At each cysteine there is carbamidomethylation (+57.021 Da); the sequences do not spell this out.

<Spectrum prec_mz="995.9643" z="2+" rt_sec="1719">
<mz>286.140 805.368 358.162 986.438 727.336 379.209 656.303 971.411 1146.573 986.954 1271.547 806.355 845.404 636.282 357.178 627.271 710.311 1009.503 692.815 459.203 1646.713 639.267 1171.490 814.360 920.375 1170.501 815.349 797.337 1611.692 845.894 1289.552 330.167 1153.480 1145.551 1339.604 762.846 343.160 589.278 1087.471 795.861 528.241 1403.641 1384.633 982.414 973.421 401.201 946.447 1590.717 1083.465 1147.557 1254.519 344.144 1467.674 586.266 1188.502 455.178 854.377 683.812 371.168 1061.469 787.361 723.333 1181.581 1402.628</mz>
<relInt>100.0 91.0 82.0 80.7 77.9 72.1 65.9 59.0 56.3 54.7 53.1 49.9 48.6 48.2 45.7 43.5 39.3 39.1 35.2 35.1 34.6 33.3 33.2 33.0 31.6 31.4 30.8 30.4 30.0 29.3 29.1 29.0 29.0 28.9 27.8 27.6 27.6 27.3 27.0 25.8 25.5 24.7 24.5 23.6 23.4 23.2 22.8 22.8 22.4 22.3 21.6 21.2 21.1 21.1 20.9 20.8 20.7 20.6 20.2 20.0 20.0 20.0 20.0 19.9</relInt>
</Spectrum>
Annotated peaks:
286.140 → b3
343.160 → int DLN
357.178 → b4
358.162 → int LED
371.168 → int AGNQ
528.241 → b6
589.278 → y5
639.267 → b7-NH3
656.303 → b7
710.311 → b8-NH3
727.336 → b8
797.337 → b9-NH3
814.360 → b9
854.377 → b10-NH3
986.954 → p-H2O^2
1087.471 → b12
1170.501 → b13-H2O
1171.490 → b13-NH3
1188.502 → b13
1271.547 → b14-H2O
1289.552 → b14
1384.633 → b15-H2O
1402.628 → b15
1403.641 → b15+i
1646.713 → b17
Top hit: DVAAGNQASGDTTTLEDLNV - 99%
Calculated mass: 1989.9127 Da
Precursor mass error: +0.7 ppm
Intensity explained: 43%
Cleavages seen: 11 of 19
Source protein: Acetyl-coenzyme A synthetase (acsA, Q1D984)
Residues: 630-649
Protein's organism: Myxococcus xanthus
Measured neutral mass: 1989.914 Da
Residues the ladder does not order: D1-A3, G5-N6, G10-T12, E16-D17, L18-V20

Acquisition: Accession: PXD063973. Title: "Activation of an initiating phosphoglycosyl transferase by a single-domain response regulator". In terms of species, the sample is from Myxococcus xanthus DK 1622. Proteins were digested with trypsin. MS/MS on Orbitrap Exploris 480, fragmentation by HCD.